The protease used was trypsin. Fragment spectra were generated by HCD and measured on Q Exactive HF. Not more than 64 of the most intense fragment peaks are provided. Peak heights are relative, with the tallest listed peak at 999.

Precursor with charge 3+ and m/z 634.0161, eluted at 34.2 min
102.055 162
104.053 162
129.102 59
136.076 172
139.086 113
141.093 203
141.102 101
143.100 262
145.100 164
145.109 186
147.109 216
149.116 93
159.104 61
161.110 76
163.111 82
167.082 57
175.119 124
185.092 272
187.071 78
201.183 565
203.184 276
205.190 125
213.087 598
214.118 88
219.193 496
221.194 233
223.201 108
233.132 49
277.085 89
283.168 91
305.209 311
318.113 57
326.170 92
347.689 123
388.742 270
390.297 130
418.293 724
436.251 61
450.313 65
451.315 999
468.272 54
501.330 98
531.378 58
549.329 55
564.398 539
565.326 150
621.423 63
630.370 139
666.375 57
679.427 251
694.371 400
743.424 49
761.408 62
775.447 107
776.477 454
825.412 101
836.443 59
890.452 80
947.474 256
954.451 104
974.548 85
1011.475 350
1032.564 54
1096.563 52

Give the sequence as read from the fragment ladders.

The precursor at m/z 634.0161 with charge 3+ has a neutral mass of 1899.026 Da.

y fragments, read from the C-terminus, starting with one water and one proton (19.018):
y1 451.315: +432.297 = K(+304.21)
y2 564.398: +113.083 = L/I
y3 679.427: +115.029 = D
y4 776.477: +97.050 = P
Delta (MH+ - last y): 1123.56 = a gap, not read here

b series | from N-terminus | start H+ (1.007):
b1 418.293: +417.286 = L/I with the terminal +304.21
b2 565.326: +147.033 = M(+15.99)
b3 694.371: +129.045 = E
b4 825.412: +131.041 = M
b5 954.451: +129.039 = E
b6 1011.475: +57.024 = G

b 1011.475 plus y 776.477 differs from the neutral mass plus two protons by 113.09 = L/I

Calculated mass 1899.031 Da; matched peptide (itraq8)-IM(ox)EMEGLPDLK(itraq8). The ladders do not distinguish L from I.

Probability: 99%
Fragment matches: 451.315 y1; 564.398 y2; 679.427 y3; 776.477 y4; 388.742 y4++; 418.293 b1; 565.326 b2; 694.371 b3; 825.412 b4; 954.451 b5; 1011.475 b6; 501.330 b2-CH4SO; 630.370 b3-CH4SO; 761.408 b4-CH4SO; 890.452 b5-CH4SO; 947.474 b6-CH4SO; 390.297 a1; 666.375 a3; 326.170 LPD internal; 102.055 immonium E; 104.053 immonium M; 305.209 whole tag